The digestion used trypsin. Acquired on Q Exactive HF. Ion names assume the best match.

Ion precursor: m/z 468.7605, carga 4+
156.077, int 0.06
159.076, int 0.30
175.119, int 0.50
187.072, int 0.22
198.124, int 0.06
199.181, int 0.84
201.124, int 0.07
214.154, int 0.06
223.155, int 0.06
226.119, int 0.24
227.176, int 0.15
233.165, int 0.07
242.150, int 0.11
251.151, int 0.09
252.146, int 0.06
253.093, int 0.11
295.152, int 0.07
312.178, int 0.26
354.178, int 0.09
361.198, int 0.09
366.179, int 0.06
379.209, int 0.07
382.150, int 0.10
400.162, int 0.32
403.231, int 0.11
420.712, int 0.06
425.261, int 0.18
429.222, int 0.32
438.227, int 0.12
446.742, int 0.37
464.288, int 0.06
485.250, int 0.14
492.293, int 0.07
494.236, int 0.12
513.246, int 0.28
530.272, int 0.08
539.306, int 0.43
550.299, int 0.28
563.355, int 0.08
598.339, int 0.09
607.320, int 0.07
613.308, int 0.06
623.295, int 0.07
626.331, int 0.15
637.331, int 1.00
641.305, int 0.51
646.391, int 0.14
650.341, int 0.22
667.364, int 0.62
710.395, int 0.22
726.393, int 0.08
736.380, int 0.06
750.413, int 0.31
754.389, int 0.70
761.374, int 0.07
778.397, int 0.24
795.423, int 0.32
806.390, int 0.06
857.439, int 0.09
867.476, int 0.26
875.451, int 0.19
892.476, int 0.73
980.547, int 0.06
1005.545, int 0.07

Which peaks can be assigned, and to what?
175.12 → y1 +R
312.18 → y2 +H
425.26 → y3 +I
539.31 → y4 +N
667.36 → y5 +Q
795.42 → y6 +Q
892.48 → y7 +P
446.74 → y7++
227.18 → b2 +LL
626.33 → b5 +FDH
867.48 → b7 +IQ
295.15 → y2-NH3
650.34 → y5-NH3
778.40 → y6-NH3
875.45 → y7-NH3
438.23 → y7-NH3++
199.18 → a2
598.34 → a5
198.12 → int. PQ-CO
214.15 → int. IQ-CO
223.16 → int. HI-CO
226.12 → int. PQ
242.15 → int. IQ
251.15 → int. HI
253.09 → int. DH
354.18 → int. PQQ
366.18 → int. DHI
379.21 → int. HIQ
400.16 → int. FDH
492.29 → int. HIQI
494.24 → int. DHIQ
513.25 → int. LFDH

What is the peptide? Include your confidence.
LLFDHIQIPQQNIHR
How sure: 99%

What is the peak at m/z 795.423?
The signal at m/z 795.423 is annotated y6: the last 6 residues (QQNIHR), charge 1+.

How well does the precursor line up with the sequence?
The deviation from the calculated m/z of 468.7614 is -2.0 ppm.

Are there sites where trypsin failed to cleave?
No missed sites.

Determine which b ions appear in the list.
b2, b5 and b7.